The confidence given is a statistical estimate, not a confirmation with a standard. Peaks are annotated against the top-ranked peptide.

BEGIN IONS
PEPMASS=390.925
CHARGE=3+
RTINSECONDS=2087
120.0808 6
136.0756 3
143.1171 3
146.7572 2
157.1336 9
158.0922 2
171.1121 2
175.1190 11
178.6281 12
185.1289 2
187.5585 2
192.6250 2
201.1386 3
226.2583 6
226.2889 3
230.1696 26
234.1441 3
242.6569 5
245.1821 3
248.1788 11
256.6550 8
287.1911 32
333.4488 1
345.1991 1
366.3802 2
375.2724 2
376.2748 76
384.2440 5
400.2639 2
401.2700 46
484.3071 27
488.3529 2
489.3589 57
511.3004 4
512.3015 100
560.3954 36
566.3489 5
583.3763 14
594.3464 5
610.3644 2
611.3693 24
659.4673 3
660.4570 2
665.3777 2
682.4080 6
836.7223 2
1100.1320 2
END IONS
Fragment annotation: int VA-CO 143.1171, int AL-CO 157.1336, int VA 171.1121, int AL 185.1289, cleaved tag 230.1696, y2 2+ 245.1821, b1 287.1911, y1 376.2748, b2 384.2440, a3 484.3071, y2 489.3589, b3 512.3015, y3 560.3954, a4 583.3763, b4-NH3 594.3464, b4 611.3693, y4 659.4673, b5-NH3 665.3777, b5 682.4080
Match: (tmt)-GPQVALK(tmt)
How sure: 99%
Could also be: none in contention
PTMs: a TMT 6/10/11-plex tag on the N-terminus and a TMT 6/10/11-plex tag on K7 | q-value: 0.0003 | Precursor neutral mass: 1169.753 Da | Residues the ladder does not order: none

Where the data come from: Sample source (organism): Homo sapiens. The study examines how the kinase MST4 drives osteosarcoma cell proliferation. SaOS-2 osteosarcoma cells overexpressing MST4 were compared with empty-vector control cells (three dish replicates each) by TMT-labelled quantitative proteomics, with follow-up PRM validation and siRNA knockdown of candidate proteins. Sample details: strain: SaOS-2; material: osteosarcoma cells; tmt mix: MST4 overexpression and empty vector control, three replicates each. Proteolysis: trypsin. The fragmentation method was HCD, and the measurements were made on Orbitrap Fusion.